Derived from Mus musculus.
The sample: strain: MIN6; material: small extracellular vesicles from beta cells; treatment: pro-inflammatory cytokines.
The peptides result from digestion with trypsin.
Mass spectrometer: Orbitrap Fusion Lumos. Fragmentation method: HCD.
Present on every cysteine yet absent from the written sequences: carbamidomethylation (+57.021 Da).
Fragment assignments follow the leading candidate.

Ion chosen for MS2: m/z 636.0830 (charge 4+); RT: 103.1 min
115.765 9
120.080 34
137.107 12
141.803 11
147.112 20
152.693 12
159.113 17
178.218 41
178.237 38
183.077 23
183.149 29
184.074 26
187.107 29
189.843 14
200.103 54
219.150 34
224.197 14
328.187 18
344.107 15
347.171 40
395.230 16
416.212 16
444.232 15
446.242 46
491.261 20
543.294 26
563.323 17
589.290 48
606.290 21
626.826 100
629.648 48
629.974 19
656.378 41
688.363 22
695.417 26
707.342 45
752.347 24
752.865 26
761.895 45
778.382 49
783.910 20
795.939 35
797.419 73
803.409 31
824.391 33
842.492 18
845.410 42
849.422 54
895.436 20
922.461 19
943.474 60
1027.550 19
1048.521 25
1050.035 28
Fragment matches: 147.112 -> y1+, 491.261 -> y4+, 606.290 -> y5+, 707.342 -> y6+, 778.382 -> y7+, 849.422 -> y8+, 752.347 -> y14++, 845.410 -> y16++, 943.474 -> y18++, 1048.521 -> y20++, 200.103 -> b2+, 347.171 -> b3+, 446.242 -> b4+, 543.294 -> b5+, 656.378 -> b6+, 416.212 -> y8-H2O++, 183.077 -> b2-NH3+, 120.080 -> imm F
Candidate: AQFVPLPVSVSVEFAVAATDCIAK + a sodium ion in place of a proton (+21.982 Da) (site open), good, 90%
Species: Bos taurus